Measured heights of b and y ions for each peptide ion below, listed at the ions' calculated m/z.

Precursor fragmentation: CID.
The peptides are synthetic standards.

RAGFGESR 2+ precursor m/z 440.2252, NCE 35
• 175.119 / 2400 y1
• 216.621 / 201 b4++
• 228.146 / 941 b2
• 245.132 / 1074 b5++
• 262.151 / 8560 y2
• 285.167 / 102 b3
• 326.656 / 1048 y6++
• 353.169 / 997 b7++
• 362.175 / 7690 y7++
• 489.257 / 1389 b5
• 595.283 / 2925 y5
• 618.299 / 10000 b6
• 652.305 / 721 y6
• 705.331 / 974 b7
• 723.342 / 1022 y7

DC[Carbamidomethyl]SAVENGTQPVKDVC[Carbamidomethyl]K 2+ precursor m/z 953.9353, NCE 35
• 276.065 / 203 b2
• 307.143 / 1621 y2
• 363.097 / 303 b3
• 406.212 / 1609 y3
• 434.134 / 562 b4
• 487.260 / 54 y8++
• 521.239 / 2095 y4
• 533.202 / 1155 b5
• 566.295 / 23 y10++
• 623.316 / 415 y11++
• 649.334 / 2311 y5
• 662.245 / 664 b6
• 737.372 / 1367 y13++
• 748.402 / 203 y6
• 751.333 / 180 b14++
• 776.288 / 236 b7
• 816.406 / 1986 y15++
• 833.309 / 423 b8
• 845.455 / 8125 y7
• 880.883 / 214 b16++
• 896.422 / 10000 y16++
• 934.357 / 497 b9
• 973.514 / 168 y8
• 1062.416 / 770 b10
• 1074.561 / 1023 y9
• 1131.583 / 3057 y10
• 1159.468 / 9 b11
• 1245.626 / 3037 y11
• 1258.537 / 488 b12
• 1374.668 / 2673 y12
• 1386.632 / 370 b13
• 1473.737 / 814 y13
• 1501.659 / 1809 b14
• 1544.774 / 129 y14
• 1600.727 / 1632 b15
• 1631.806 / 79 y15
• 1760.758 / 273 b16

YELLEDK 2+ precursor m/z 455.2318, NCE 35
• 147.113 / 68 y1
• 262.140 / 854 y2
• 293.113 / 5098 b2
• 309.179 / 39 y5++
• 373.700 / 27 y6++
• 391.182 / 614 y3
• 406.197 / 986 b3
• 504.266 / 1656 y4
• 519.281 / 318 b4
• 617.350 / 10000 y5
• 648.324 / 400 b5
• 746.393 / 811 y6
• 763.351 / 130 b6

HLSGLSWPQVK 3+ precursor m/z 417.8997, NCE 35
• 147.113 / 383 y1
• 198.106 / 61 b4++
• 236.150 / 2095 y4++
• 246.181 / 283 y2
• 251.150 / 133 b2
• 254.648 / 158 b5++
• 298.164 / 1105 b6++
• 329.190 / 1635 y5++
• 338.182 / 149 b3
• 372.706 / 1908 y6++
• 374.240 / 351 y3
• 391.203 / 4829 b7++
• 395.204 / 823 b4
• 429.248 / 45 y7++
• 439.730 / 197 b8++
• 457.758 / 64 y8++
• 471.293 / 10000 y4
• 501.274 / 107 y9++
• 503.759 / 439 b9++
• 508.288 / 2529 b5
• 553.293 / 781 b10++
• 557.816 / 165 y10++
• 595.320 / 2070 b6
• 657.372 / 846 y5
• 744.404 / 257 y6
• 781.399 / 705 b7
• 1006.510 / 11 b9

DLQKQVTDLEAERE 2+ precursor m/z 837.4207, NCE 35
• 229.118 / 4 b2
• 304.162 / 933 y2
• 357.177 / 1171 b3
• 407.227 / 12 b7++
• 431.201 / 8 y7++
• 433.204 / 569 y3
• 464.740 / 10 b8++
• 485.272 / 523 b4
• 504.241 / 3188 y4
• 521.282 / 4 b9++
• 531.259 / 21 y9++
• 585.804 / 212 b10++
• 595.288 / 1530 y10++
• 613.330 / 2615 b5
• 621.322 / 30 b11++
• 633.284 / 2147 y5
• 659.336 / 4688 y11++
• 712.399 / 2603 b6
• 723.365 / 1403 y12++
• 746.368 / 8789 y6
• 763.894 / 3027 b13++
• 779.907 / 5962 y13++
• 813.446 / 875 b7
• 861.395 / 3264 y7
• 928.473 / 3721 b8
• 962.443 / 10000 y8
• 1041.557 / 785 b9
• 1061.511 / 9653 y9
• 1170.600 / 1298 b10
• 1189.570 / 9517 y10
• 1241.637 / 364 b11
• 1317.664 / 3066 y11
• 1370.680 / 597 b12
• 1445.723 / 114 y12
• 1526.781 / 5 b13

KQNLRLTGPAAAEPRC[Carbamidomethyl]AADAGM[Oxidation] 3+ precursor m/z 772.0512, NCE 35
• 223.075 / 283 y2
• 257.161 / 32 b2
• 294.112 / 569 y3
• 371.204 / 296 b3
• 377.240 / 112 b6++
• 409.139 / 375 y4
• 427.764 / 150 b7++
• 434.176 / 54 y8++
• 456.275 / 149 b8++
• 480.176 / 265 y5
• 482.702 / 745 y9++
• 504.801 / 331 b9++
• 540.320 / 969 b10++
• 547.224 / 356 y10++
• 551.213 / 70 y6
• 575.838 / 783 b11++
• 582.742 / 214 y11++
• 611.357 / 2094 b12++
• 640.389 / 477 b5
• 675.878 / 8594 b13++
• 702.306 / 443 y14++
• 711.244 / 926 y7
• 724.404 / 433 b14++
• 730.816 / 227 y15++
• 753.473 / 328 b6
• 781.340 / 67 y16++
• 802.455 / 428 b15++
• 854.521 / 367 b7
• 867.345 / 207 y8
• 882.470 / 384 b16++
• 911.542 / 414 b8
• 917.989 / 545 b17++
• 953.507 / 3428 b18++
• 964.398 / 4360 y9
• 972.475 / 105 y19++
• 1008.595 / 141 b9
• 1011.021 / 7886 b19++
• 1029.496 / 1653 y20++
• 1046.539 / 7852 b20++
• 1075.050 / 10000 b21++
• 1079.632 / 220 b10
• 1093.440 / 3906 y10
• 1093.526 / 3906 y21++
• 1150.669 / 335 b11
• 1164.477 / 709 y11
• 1221.706 / 95 b12
• 1235.514 / 331 y12
• 1306.551 / 23 y13
• 1350.749 / 398 b13
• 1403.604 / 25 y14
• 1447.802 / 15 b14
• 1460.626 / 55 y15
• 1674.757 / 14 y17